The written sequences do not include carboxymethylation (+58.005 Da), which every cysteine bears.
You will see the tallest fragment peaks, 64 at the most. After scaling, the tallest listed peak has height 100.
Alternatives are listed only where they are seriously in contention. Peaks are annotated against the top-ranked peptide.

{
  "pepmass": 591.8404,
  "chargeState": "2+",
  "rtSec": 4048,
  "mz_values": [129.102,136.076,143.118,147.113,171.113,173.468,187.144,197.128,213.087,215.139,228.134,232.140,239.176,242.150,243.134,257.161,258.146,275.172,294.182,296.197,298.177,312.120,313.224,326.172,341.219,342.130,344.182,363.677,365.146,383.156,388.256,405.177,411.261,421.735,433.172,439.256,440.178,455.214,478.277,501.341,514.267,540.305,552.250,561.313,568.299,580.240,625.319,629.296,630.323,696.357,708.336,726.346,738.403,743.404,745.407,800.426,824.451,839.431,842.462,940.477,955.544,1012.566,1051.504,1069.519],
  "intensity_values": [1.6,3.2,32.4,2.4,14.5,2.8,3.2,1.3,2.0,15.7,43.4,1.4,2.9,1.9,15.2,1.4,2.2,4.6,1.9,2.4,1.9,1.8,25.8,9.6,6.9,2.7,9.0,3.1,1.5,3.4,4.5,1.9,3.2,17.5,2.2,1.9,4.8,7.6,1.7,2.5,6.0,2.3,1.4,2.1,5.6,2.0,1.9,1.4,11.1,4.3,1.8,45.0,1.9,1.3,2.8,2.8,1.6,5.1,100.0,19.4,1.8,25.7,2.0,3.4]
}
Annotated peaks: y1 147.113, y2 275.172, y3 388.256, y4 501.341, y6 745.407, y7 842.462, y7(2+) 421.735, y8 955.544, y8(2+) 478.277, y9 1012.566, b2 171.113, b3 228.134, b4 341.219, y1-18 129.102, y2-18 257.161, y2-17 258.146, y7-18 824.451, a2 143.118, a4 313.224, internal-PD 213.087, internal-EL-28 215.139, internal-IQ 242.150, internal-EL 243.134, internal-LPD 326.172, internal-PDE 342.130, internal-LPDE 455.214, internal-PDELI 568.299, internal-PDELIQ 696.357
Peptide call: AVGLPDELIQK
Reliability: firm
PTMs: none
Monoisotopic mass: 1181.6656 Da
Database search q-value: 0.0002
Observed mass: 1181.666 Da
Residues whose order the peaks leave open: A1-V2, D6-E7

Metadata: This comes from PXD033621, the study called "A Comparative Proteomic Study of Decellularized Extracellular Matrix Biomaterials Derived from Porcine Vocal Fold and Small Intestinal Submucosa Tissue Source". Taxonomy: Sus scrofa. Recorded for this sample: material: small intestinal submucosa; treatment: decellularized (commercial). Enzyme: trypsin. The mass spectrometer was Orbitrap Fusion.